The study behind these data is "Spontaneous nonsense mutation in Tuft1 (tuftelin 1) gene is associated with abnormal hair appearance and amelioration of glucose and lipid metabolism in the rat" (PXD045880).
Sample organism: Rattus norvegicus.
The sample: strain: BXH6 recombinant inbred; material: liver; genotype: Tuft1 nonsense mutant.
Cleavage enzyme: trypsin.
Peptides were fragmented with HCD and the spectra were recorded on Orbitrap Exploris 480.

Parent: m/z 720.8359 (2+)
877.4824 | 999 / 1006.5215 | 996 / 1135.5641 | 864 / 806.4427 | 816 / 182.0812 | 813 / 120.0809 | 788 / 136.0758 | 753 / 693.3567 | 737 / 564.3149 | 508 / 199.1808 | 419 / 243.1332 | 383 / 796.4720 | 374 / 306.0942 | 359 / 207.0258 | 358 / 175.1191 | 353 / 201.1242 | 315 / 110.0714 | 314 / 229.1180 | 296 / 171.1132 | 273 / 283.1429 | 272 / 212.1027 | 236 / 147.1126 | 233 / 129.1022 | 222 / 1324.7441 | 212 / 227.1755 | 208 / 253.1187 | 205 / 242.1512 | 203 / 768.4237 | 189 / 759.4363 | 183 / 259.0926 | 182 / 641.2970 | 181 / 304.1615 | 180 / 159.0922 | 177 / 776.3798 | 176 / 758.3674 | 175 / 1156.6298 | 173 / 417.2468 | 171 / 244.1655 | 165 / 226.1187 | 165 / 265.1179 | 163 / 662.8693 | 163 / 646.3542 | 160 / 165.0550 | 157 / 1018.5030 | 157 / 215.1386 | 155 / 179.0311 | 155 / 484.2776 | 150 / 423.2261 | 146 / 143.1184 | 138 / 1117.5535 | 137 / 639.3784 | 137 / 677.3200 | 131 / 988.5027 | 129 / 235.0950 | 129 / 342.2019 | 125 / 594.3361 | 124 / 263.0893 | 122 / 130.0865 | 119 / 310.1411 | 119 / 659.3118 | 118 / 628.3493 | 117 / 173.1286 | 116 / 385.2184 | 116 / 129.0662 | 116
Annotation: 120.0809 (imm(F)) | 175.1191 (y1) | 179.0311 (a2) | 201.1242 (internal VE-CO) | 207.0258 (b2) | 215.1386 (internal LE-CO) | 229.1180 (internal VE) | 243.1332 (internal LE) | 259.0926 (internal EE) | 304.1615 (y2) | 306.0942 (b3) | 417.2468 (y3) | 564.3149 (y4) | 693.3567 (y5) | 806.4427 (y6) | 877.4824 (y7) | 988.5027 (y8-H2O) | 1006.5215 (y8) | 1117.5535 (y9-H2O) | 1135.5641 (y9)
Candidates, best first:
- GC(+45.99)VEEALEFLER (confidence 0.90)
Error: +10.2 ppm | Intensity explained: 49% | Bonds covered: 10 of 11 | Protein: Interferon-induced protein with tetratricopeptide repeats 1B-like (Ifit1bl, A0ABK0L9D4) | Protein's organism: Rattus norvegicus | Observed mass: 1439.657 Da